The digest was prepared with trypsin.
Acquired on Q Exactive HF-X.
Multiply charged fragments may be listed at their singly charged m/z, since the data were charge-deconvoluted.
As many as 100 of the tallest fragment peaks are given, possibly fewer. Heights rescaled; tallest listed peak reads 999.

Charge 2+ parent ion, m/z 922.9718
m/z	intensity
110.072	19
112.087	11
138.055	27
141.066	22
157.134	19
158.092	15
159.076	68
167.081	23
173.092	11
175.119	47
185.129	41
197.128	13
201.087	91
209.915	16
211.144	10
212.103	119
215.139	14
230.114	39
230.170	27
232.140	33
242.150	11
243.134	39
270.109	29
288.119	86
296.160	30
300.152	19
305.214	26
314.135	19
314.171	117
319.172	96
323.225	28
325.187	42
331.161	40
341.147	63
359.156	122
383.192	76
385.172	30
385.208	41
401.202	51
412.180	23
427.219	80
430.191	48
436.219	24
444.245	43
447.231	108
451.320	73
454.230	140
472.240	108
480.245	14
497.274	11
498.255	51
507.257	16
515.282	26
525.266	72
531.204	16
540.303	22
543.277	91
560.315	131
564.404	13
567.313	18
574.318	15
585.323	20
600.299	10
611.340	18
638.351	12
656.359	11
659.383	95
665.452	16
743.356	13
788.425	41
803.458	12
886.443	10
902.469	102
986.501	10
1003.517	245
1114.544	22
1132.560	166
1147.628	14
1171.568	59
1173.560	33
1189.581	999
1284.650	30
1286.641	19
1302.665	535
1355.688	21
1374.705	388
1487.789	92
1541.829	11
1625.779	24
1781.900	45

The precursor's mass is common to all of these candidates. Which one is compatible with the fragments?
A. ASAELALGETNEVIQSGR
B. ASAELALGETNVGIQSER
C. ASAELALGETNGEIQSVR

(A)
Matched b and y ions: 18 for A, 13 for B and 14 for C.

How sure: 99%
Annotation: y11 = 1189.581, y12 = 1302.665, y9 = 1003.517, y10 = 1132.560, b5-H2O = 454.230, y5 = 560.315, b4 = 359.156, b3-H2O = 212.103, int AEL = 314.171, y4 = 447.231, b5 = 472.240, y8 = 902.469, y3 = 319.172, y6 = 659.383, b6 = 543.277, int AE = 201.087, int SAE = 288.119, b6-H2O = 525.266, b2 = 159.076, b4-H2O = 341.147, y11-H2O = 1171.568, int SAEL = 401.202, y1 = 175.119, a5 = 444.245, int AELA = 385.208, int LA = 185.129, y7 = 788.425, a4 = 331.161, int EL = 243.134, b3 = 230.114, y2 = 232.140, y12-H2O = 1284.650, int AEL-H2O = 296.160, int SAE-H2O = 270.109, a6 = 515.282, b2-H2O = 141.066, y10-H2O = 1114.544, y13-H2O = 1355.688, int LA-CO = 157.134, y1-NH3 = 158.092, int EL-CO = 215.139, b7-H2O = 638.351, immonium R-NH3 = 112.087, b7 = 656.359, int IQ = 242.150, int AE-CO = 173.092